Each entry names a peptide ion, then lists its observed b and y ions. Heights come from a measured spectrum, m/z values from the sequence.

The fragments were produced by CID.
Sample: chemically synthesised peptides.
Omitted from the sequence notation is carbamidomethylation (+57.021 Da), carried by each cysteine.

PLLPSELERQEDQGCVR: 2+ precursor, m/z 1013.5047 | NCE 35
324.23 7 (b3)
421.28 3 (b4)
434.22 6 (y3)
491.24 21 (y4)
496.22 3 (y8 2+)
508.31 2 (b5)
518.30 1 (b9 2+)
574.27 30 (y9 2+)
582.32 2 (b10 2+)
619.30 729 (y5)
637.36 10 (b6)
638.79 4 (y10 2+)
695.33 71 (y11 2+)
704.36 1 (b12 2+)
734.33 103 (y6)
750.44 12 (b7)
759.85 15 (y12 2+)
768.39 2 (b13 2+)
796.90 3 (b14 2+)
803.37 7 (y13 2+)
851.89 104 (y14 2+)
863.37 24 (y7)
876.91 6 (b15 2+)
879.48 30 (b8)
908.44 46 (y15 2+)
926.45 5 (b16 2+)
964.98 9 (y16 2+)
991.43 74 (y8)
1035.58 34 (b9)
1147.53 53 (y9)
1163.64 15 (b10)
1276.57 3 (y10)
1292.68 112 (b11)
1389.65 35 (y11)
1407.71 1000 (b12)
1518.70 3 (y12)
1535.77 18 (b13)
1592.79 7 (b14)
1605.73 1 (y13)
1702.78 6 (y14)
1752.82 6 (b15)
1815.87 2 (y15)
1851.89 24 (b16)

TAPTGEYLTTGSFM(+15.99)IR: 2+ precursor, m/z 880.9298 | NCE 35
270.14 5 (b3)
288.20 30 (y2)
371.19 35 (b4)
428.21 10 (b5)
435.24 99 (y3)
464.73 2 (y8 2+)
521.27 23 (y9 2+)
557.26 94 (b6)
582.31 206 (y4)
602.81 2 (y10 2+)
667.33 2 (y11 2+)
669.34 275 (y5)
695.84 12 (y12 2+)
720.32 131 (b7)
726.36 760 (y6)
746.36 11 (y13 2+)
794.89 62 (y14 2+)
827.41 591 (y7)
830.41 84 (y15 2+)
833.40 294 (b8)
928.46 1000 (y8)
934.45 147 (b9)
1035.50 176 (b10)
1041.54 536 (y9)
1092.52 81 (b11)
1179.55 86 (b12)
1204.60 493 (y10)
1326.62 60 (b13)
1333.65 91 (y11)
1390.67 149 (y12)
1473.66 55 (b14)
1491.71 53 (y13)
1586.74 90 (b15)
1588.77 62 (y14)

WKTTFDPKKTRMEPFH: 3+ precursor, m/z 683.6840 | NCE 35
208.62 1 (b3 2+)
265.12 3 (y4 2+)
303.15 6 (y2)
315.18 52 (b2)
400.20 62 (y3)
416.23 16 (b3)
459.22 5 (y7 2+)
517.28 34 (b4)
523.27 22 (y8 2+)
529.24 18 (y4)
587.31 14 (y9 2+)
617.33 21 (b10 2+)
635.84 609 (y10 2+)
660.28 36 (y5)
664.35 34 (b5)
693.35 13 (y11 2+)
695.39 9 (b11 2+)
760.91 9 (b12 2+)
766.89 70 (y12 2+)
779.37 203 (b6)
816.38 27 (y6)
817.41 134 (y13 2+)
825.43 103 (b13 2+)
867.94 1000 (y14 2+)
873.95 39 (b14 2+)
876.43 15 (b7)
917.43 24 (y7)
931.98 49 (y15 2+)
947.49 301 (b15 2+)
1004.52 6 (b8)
1045.52 17 (y8)
1132.61 2 (b9)
1173.62 1 (y9)
1233.66 1 (b10)
1270.67 11 (y10)
1385.70 1 (y11)